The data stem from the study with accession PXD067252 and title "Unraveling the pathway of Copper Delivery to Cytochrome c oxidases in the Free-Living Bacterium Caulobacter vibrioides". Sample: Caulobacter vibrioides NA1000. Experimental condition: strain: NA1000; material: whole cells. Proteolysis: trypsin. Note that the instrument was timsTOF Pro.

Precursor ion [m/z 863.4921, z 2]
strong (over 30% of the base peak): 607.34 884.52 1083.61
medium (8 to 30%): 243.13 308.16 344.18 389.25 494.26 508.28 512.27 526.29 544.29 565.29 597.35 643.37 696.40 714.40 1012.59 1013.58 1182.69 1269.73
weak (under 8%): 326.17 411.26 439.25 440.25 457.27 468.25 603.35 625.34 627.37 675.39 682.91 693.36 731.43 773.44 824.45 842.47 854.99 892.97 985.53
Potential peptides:
1. Q[Deamidated]LTLSVAQPIADVITR, 99%
Modified residues: deamidation on Q1; Formula: C76H132N20O25; Calculated mass: 1724.9673 Da; Mass error: +1.4 ppm; Intensity explained: 62%; Cleavages seen: 9 of 15; Source protein: ATP synthase gamma chain (atpG, B8H5I1); Position in protein: 147-162; Taxon: Caulobacter vibrioides
Fragment assignments:
| m/z | ion |
|---|---|
| 243.13 | b2+ |
| 326.17 | b3-H2O+ |
| 344.18 | b3+ |
| 389.25 | y3+ |
| 439.25 | b4-H2O+ |
| 457.27 | b4+ |
| 526.29 | b5-H2O+ |
| 544.29 | b5+ |
| 603.35 | y5+ |
| 643.37 | b6+ |
| 682.91 | y13-H2O++ |
| 696.40 | b7-H2O+ |
| 714.40 | b7+ |
| 824.45 | b8-H2O+ |
| 842.47 | b8+ |
| 854.99 | prec-NH3++ |
| 884.52 | y8+ |
| 1012.59 | y9+ |
| 1083.61 | y10+ |
| 1182.69 | y11+ |
| 1269.73 | y12+ |